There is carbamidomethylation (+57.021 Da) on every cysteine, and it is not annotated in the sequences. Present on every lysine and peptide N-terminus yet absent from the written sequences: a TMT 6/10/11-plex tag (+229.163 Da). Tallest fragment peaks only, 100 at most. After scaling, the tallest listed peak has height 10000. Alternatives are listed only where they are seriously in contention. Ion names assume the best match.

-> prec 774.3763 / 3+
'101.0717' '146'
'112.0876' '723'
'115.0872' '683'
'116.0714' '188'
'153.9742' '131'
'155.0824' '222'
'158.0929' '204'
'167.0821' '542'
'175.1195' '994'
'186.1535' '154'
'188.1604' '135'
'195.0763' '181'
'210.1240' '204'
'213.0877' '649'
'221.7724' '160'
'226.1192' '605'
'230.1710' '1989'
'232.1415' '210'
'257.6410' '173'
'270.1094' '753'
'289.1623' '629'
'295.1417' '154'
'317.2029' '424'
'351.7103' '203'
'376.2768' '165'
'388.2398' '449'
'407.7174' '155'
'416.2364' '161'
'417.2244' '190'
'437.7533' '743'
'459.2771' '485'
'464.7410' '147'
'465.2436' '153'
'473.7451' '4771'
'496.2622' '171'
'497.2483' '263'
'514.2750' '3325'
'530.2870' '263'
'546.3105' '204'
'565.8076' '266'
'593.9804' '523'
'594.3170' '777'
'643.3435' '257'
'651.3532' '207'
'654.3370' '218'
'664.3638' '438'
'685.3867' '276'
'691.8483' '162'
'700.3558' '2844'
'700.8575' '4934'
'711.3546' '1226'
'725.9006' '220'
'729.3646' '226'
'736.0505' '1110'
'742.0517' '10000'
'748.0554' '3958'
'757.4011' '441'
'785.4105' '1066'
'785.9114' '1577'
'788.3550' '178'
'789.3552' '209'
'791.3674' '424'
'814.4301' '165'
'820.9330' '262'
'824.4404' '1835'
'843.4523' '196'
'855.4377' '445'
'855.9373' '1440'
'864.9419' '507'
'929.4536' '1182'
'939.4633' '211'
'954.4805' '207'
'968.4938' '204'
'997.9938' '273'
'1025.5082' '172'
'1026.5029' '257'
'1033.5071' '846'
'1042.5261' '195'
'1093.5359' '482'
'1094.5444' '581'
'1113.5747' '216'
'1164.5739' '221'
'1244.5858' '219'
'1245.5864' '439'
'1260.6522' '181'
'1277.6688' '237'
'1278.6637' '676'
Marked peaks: 175.1195 (y1), 232.1415 (y2), 289.1623 (y3), 417.2244 (y4), 514.2750 (y5), 257.6410 (y5++), 317.2029 (b1), 388.2398 (b2), 459.2771 (b3), 546.3105 (b4), 351.7103 (b5++), 473.7451 (b7++), 530.2870 (b8++), 565.8076 (b9++), 594.3170 (b10++), 700.3558 (b12++), 785.4105 (b14++), 820.9330 (b15++), 158.0929 (y1-NH3), 497.2483 (y5-NH3), 654.3370 (y7-H3PO4), 711.3546 (y8-H3PO4), 824.4404 (y9-H3PO4), 939.4633 (y10-H3PO4), 1093.5359 (y12-H3PO4), 1164.5739 (y13-H3PO4), 1277.6688 (y14-H3PO4), 685.3867 (b5-NH3), 814.4301 (b6-NH3), 407.7174 (b6-NH3++), 929.4536 (b7-NH3), 464.7410 (b7-H2O++), 1113.5747 (b9-NH3), 691.8483 (b12-NH3++), 855.4377 (b16-H3PO4++), 226.1192 (int AGP), 270.1094 (int GPD), 101.0717 (immonium Q), 112.0876 (immonium R-NH3), 230.1710 (whole tag), 465.2436 (b7-H2O++ isotope), 785.9114 (b14++ isotope), 1094.5444 (y12-H3PO4 isotope)
Peptide call: SAASREDLAGPDIGAS[Phospho]PQGGR
Est. probability: 0.99
Runners-up: none in contention
Elemental formula: C89[13C]4H155N29[15N]O37P | Calculated monoisotopic mass: 2320.1012 Da | Precursor mass error: +2.5 ppm | Cleavages seen: 17 of 20 | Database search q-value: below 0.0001 | Neutral mass: 2320.107 Da

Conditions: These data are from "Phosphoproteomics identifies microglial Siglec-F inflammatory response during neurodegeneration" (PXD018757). The sample originates from Mus musculus. Experimental condition: method: TMT labelled, phosphopeptide enrichment, LC-MS/MS. Digest: trypsin. MS2 fragmentation method: HCD.